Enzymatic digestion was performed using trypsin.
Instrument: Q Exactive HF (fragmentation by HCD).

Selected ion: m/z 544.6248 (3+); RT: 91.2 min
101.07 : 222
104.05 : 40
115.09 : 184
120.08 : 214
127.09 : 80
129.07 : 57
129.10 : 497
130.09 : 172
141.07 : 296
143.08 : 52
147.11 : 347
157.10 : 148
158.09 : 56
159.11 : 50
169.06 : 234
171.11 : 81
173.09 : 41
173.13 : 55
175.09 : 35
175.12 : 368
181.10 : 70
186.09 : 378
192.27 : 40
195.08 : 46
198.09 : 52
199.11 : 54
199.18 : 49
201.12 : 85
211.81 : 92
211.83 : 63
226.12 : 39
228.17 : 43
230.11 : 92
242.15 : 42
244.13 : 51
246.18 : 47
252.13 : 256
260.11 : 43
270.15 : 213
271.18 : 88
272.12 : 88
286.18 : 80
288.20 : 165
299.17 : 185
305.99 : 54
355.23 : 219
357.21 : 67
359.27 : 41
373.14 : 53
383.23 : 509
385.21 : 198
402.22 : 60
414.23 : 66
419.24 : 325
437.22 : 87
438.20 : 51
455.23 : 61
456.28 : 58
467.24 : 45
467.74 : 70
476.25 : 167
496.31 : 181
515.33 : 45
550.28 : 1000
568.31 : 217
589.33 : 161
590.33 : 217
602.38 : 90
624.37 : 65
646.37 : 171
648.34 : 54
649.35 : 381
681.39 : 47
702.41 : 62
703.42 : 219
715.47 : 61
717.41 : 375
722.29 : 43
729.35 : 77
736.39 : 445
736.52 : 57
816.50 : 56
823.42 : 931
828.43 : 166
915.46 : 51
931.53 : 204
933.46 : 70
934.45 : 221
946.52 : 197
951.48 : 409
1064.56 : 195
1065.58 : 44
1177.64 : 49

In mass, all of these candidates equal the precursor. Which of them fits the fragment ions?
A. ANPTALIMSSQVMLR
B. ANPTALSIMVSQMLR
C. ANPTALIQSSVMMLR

ANPTALIQSSVMMLR, candidate C. Matches (b and y ions) = 13 for A, 9 for B and 16 for C.

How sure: 99%
Assigned peaks: {"immonium Q": 101.07, "immonium M": 104.05, "a2": 158.09, "b2-NH3": 169.06, "internal-PT-CO": 171.11, "internal-TA": 173.09, "y1": 175.12, "internal-PT-H2O": 181.10, "b2": 186.09, "internal-PT": 199.11, "internal-IQ": 242.15, "internal-PTA-H2O": 252.13, "internal-PTA": 270.15, "y2-NH3": 271.18, "internal-TAL": 286.18, "y2": 288.20, "internal-LIQ": 355.23, "internal-PTAL": 383.23, "y3-NH3": 402.22, "y3": 419.24, "b5-H2O": 437.22, "b5-NH3": 438.20, "b5": 455.23, "y8-H2O++": 467.24, "y8-NH3++": 467.74, "y8++": 476.25, "internal-PTALI": 496.31, "y4": 550.28, "b6": 568.31, "y10++": 589.33, "y5": 649.35, "b7": 681.39, "y6": 736.39, "y7": 823.42, "y8-H2O": 933.46, "y8-NH3": 934.45, "y8": 951.48, "y9": 1064.56, "y10": 1177.64}